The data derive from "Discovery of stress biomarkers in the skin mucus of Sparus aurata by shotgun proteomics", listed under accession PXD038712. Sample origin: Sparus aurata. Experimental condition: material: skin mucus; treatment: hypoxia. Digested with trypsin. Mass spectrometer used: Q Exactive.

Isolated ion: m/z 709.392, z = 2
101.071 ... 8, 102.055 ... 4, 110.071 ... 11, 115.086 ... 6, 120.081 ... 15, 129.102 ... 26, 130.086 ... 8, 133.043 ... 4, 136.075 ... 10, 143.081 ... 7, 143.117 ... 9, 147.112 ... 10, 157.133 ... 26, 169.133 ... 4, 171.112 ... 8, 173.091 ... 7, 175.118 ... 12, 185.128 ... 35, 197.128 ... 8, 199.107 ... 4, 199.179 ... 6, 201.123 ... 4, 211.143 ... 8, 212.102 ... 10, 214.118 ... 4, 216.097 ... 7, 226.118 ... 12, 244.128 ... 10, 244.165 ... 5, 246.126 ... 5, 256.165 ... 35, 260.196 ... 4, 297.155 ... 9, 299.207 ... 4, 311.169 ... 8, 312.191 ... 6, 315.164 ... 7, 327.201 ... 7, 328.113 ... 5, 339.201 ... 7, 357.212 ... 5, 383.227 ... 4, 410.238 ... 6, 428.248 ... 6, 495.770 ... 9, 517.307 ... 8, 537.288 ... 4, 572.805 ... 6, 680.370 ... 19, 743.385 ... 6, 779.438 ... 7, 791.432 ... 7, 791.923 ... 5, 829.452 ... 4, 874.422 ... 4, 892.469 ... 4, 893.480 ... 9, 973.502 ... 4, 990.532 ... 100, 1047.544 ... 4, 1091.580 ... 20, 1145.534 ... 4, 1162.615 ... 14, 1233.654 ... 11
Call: ALAATPNVYASLAR, probability 0.99
PTMs: none
Chemical formula: C63H104N18O19
Calculated mass: 1416.7725 Da
Explained intensity: 67%
Bond coverage: 9 of 13
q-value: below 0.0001
Measured neutral mass: 1416.769 Da
Interpreted peaks: 175.12 is y1, 517.31 is y5, 680.37 is y6, 779.44 is y7, 893.48 is y8, 990.53 is y9, 495.77 is y9++, 1091.58 is y10, 1162.62 is y11, 1233.65 is y12, 185.13 is b2, 256.17 is b3, 327.20 is b4, 428.25 is b5, 973.50 is y9-NH3, 537.29 is y10-H2O++, 572.81 is y11-H2O++, 410.24 is b5-H2O, 157.13 is a2, 299.21 is a4, 115.09 is internal AA-CO, 143.08 is internal AA, 171.11 is internal TP-CO, 173.09 is internal AT, 199.11 is internal TP, 201.12 is internal SL, 212.10 is internal PN, 214.12 is internal NV, 226.12 is internal AAT-H2O, 244.13 is internal AAT, 311.17 is internal PNV, 357.21 is internal LAAT, 136.08 is immonium Y